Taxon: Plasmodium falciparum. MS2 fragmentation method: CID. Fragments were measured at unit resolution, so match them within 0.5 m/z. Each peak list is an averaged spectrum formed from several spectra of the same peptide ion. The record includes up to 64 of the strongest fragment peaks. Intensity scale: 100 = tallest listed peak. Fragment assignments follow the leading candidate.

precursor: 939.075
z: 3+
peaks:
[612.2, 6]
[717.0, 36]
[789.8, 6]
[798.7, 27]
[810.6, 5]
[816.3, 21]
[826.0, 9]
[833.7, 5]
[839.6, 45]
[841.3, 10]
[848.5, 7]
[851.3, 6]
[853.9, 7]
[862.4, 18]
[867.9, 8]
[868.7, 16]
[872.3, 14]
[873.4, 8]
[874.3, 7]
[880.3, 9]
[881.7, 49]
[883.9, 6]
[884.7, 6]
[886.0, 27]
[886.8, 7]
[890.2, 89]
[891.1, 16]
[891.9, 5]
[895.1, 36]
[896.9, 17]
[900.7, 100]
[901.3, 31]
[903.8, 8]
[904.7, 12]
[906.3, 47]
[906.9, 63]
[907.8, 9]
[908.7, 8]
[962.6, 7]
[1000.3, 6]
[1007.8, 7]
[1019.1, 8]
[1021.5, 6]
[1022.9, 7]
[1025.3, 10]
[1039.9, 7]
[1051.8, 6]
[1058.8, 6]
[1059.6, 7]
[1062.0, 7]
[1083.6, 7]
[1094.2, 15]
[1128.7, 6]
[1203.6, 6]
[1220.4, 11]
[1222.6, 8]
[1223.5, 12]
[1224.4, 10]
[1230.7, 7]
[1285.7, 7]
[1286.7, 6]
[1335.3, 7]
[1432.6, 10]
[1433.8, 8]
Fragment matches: 717.0 = y12++; 798.7 = y13++; 816.3 = y20+++; 862.4 = b7-H2O; 880.3 = b7; 900.7 = y22+++; 906.3 = p-H3PO4+++; 1021.5 = y8; 1025.3 = y17++; 1220.4 = b10; 1222.6 = y10; 1223.5 = y20++; 1285.7 = b11-H3PO4; 1286.7 = b11-H3PO4 isotope; 1335.3 = b22++; 1432.6 = y12; 1433.8 = y12 isotope
Putative IDs:
#1 DSS(+79.97)MEHLNLIYPINSHMENTFDK	tentative, 45%
#2 DS(+79.97)SMEHLNLIYPINSHMENTFDK	tentative, 45%